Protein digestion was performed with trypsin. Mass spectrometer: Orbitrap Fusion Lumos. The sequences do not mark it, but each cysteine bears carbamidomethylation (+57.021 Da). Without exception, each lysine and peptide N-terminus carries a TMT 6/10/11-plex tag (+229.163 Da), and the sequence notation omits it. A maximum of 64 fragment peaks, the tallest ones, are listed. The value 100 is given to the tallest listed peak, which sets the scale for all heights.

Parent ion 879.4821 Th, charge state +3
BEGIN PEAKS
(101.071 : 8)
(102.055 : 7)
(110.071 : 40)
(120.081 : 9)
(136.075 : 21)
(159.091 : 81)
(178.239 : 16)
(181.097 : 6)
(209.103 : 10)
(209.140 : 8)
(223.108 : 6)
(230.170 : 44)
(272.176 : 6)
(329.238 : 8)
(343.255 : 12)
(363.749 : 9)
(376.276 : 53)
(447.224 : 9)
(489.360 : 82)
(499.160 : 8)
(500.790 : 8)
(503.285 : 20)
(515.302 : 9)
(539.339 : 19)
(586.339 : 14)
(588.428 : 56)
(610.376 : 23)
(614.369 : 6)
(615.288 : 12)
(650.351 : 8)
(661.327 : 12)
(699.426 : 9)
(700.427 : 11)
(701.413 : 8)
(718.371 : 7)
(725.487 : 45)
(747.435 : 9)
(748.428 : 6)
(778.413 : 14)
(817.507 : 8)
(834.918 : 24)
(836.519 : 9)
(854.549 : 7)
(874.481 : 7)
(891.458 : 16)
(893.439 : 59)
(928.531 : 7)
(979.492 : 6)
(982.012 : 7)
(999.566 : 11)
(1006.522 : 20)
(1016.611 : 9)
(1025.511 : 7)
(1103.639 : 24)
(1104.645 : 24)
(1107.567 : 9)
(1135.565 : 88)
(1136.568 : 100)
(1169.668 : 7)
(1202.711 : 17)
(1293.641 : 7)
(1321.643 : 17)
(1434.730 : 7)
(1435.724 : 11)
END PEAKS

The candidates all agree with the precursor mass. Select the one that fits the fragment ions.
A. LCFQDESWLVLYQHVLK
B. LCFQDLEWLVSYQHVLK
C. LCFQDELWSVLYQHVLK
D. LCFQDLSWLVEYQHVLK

B; LCFQDLEWLVSYQHVLK. Matches (b and y ions) = 10 for A, 16 for B, 12 for C and 11 for D.

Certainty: secure
Annotation:
| m/z | ion |
|---|---|
| 101.071 | immonium Q |
| 102.055 | immonium E |
| 110.071 | immonium H |
| 120.081 | immonium F |
| 136.075 | immonium Y |
| 159.091 | immonium W |
| 230.170 | whole tag |
| 343.255 | b1 |
| 376.276 | y1 |
| 489.360 | y2 |
| 503.285 | b2 |
| 588.428 | y3 |
| 650.351 | b3 |
| 725.487 | y4 |
| 778.413 | b4 |
| 836.519 | y5-NH3 |
| 893.439 | b5 |
| 1006.522 | b6 |
| 1016.611 | y6 |
| 1103.639 | y7 |
| 1104.645 | y7 M+1 |
| 1107.567 | a7 |
| 1135.565 | b7 |
| 1136.568 | b7 M+1 |
| 1202.711 | y8 |
| 1321.643 | b8 |
| 1434.730 | b9 |
| 1435.724 | b9 M+1 |
Probably co-isolated: VADALTQAVAHMDDLPTAMSALSDLHAYK, charge 4, m/z 879.21; its peaks: b3 515.302, y2 539.339, b4 586.339, y3 610.376, b5 699.426, y4 747.435, b7 928.531, b8 999.566, b10 1169.668